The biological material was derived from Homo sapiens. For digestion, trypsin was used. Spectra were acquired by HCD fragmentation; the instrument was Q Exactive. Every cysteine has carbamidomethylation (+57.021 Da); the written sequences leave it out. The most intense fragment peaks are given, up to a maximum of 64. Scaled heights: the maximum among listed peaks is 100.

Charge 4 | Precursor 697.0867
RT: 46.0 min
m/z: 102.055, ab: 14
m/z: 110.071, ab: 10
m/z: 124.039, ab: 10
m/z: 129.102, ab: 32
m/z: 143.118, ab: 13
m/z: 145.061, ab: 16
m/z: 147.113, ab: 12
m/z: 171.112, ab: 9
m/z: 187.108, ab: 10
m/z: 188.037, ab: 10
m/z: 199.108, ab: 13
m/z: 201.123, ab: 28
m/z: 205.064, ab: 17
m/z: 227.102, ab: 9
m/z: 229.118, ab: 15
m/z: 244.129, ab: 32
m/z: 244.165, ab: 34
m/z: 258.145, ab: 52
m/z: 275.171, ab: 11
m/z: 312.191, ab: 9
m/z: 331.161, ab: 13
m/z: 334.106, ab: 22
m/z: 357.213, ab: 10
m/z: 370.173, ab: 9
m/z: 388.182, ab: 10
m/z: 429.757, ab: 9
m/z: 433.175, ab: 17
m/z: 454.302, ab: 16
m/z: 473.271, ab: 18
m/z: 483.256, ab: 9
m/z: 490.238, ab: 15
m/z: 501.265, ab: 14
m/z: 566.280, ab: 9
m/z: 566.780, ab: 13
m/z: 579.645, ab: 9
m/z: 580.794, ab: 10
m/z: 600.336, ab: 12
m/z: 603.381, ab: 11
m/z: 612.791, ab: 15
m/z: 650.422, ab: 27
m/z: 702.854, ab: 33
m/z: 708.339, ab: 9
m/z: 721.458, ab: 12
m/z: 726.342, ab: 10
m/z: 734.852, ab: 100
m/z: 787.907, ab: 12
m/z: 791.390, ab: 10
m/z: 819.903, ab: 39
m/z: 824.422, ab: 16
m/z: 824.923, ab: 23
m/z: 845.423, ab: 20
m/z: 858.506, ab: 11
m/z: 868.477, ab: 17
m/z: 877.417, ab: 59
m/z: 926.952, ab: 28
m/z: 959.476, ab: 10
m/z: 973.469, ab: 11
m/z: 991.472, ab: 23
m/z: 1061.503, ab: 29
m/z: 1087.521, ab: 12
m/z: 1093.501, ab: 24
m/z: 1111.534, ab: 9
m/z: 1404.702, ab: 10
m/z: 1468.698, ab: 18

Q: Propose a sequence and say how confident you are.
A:
  SGVSGIVGM[+15.9949]EVDGLPFHNTHAEM[+15.9949]IQK (99%)

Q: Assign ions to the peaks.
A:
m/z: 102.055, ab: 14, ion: immonium E
m/z: 110.071, ab: 10, ion: immonium H
m/z: 124.039, ab: 10, ion: unknown
m/z: 129.102, ab: 32, ion: y1-H2O
m/z: 143.118, ab: 13, ion: internal GI-CO
m/z: 145.061, ab: 16, ion: b2
m/z: 147.113, ab: 12, ion: y1
m/z: 171.112, ab: 9, ion: internal GI
m/z: 187.108, ab: 10, ion: internal VS
m/z: 188.037, ab: 10, ion: unknown
m/z: 199.108, ab: 13, ion: unknown
m/z: 201.123, ab: 28, ion: internal EV-CO
m/z: 205.064, ab: 17, ion: internal GM[+15.9949]
m/z: 227.102, ab: 9, ion: unknown
m/z: 229.118, ab: 15, ion: internal EV
m/z: 244.129, ab: 32, ion: b3
m/z: 244.165, ab: 34, ion: unknown
m/z: 258.145, ab: 52, ion: y2-NH3
m/z: 275.171, ab: 11, ion: y2
m/z: 312.191, ab: 9, ion: unknown
m/z: 331.161, ab: 13, ion: b4
m/z: 334.106, ab: 22, ion: internal GM[+15.9949]E
m/z: 357.213, ab: 10, ion: internal VSGI
m/z: 370.173, ab: 9, ion: b5-H2O
m/z: 388.182, ab: 10, ion: b5
m/z: 429.757, ab: 9, ion: unknown
m/z: 433.175, ab: 17, ion: internal VGM[+15.9949]E
m/z: 454.302, ab: 16, ion: unknown
m/z: 473.271, ab: 18, ion: a6
m/z: 483.256, ab: 9, ion: b6-H2O
m/z: 490.238, ab: 15, ion: y12+++
m/z: 501.265, ab: 14, ion: b6
m/z: 566.280, ab: 9, ion: unknown
m/z: 566.780, ab: 13, ion: unknown
m/z: 579.645, ab: 9, ion: unknown
m/z: 580.794, ab: 10, ion: y10-CH4SO++
m/z: 600.336, ab: 12, ion: b7
m/z: 603.381, ab: 11, ion: unknown
m/z: 612.791, ab: 15, ion: y10++
m/z: 650.422, ab: 27, ion: unknown
m/z: 702.854, ab: 33, ion: y12-CH4SO++
m/z: 708.339, ab: 9, ion: unknown
m/z: 721.458, ab: 12, ion: unknown
m/z: 726.342, ab: 10, ion: y12-NH3++
m/z: 734.852, ab: 100, ion: y12++
m/z: 787.907, ab: 12, ion: y14-CH4SO++
m/z: 791.390, ab: 10, ion: y13++
m/z: 819.903, ab: 39, ion: y14++
m/z: 824.422, ab: 16, ion: unknown
m/z: 824.923, ab: 23, ion: unknown
m/z: 845.423, ab: 20, ion: y15-CH4SO++
m/z: 858.506, ab: 11, ion: unknown
m/z: 868.477, ab: 17, ion: unknown
m/z: 877.417, ab: 59, ion: y15++
m/z: 926.952, ab: 28, ion: y16++
m/z: 959.476, ab: 10, ion: y17-CH4SO++
m/z: 973.469, ab: 11, ion: y8
m/z: 991.472, ab: 23, ion: y17++
m/z: 1061.503, ab: 29, ion: b21++
m/z: 1087.521, ab: 12, ion: y9
m/z: 1093.501, ab: 24, ion: y19++
m/z: 1111.534, ab: 9, ion: unknown
m/z: 1404.702, ab: 10, ion: y12-CH4SO
m/z: 1468.698, ab: 18, ion: y12

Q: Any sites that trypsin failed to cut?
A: No.

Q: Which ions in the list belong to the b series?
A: b2, b3, b4, b5, b6, b7 and b21.

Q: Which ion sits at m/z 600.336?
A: m/z 600.336, ion b7, the first 7 residues (SGVSGIV), charge 1+.

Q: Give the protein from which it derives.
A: D-glutamate cyclase, mitochondrial (DGLUCY, Q7Z3D6), residues 582 to 607.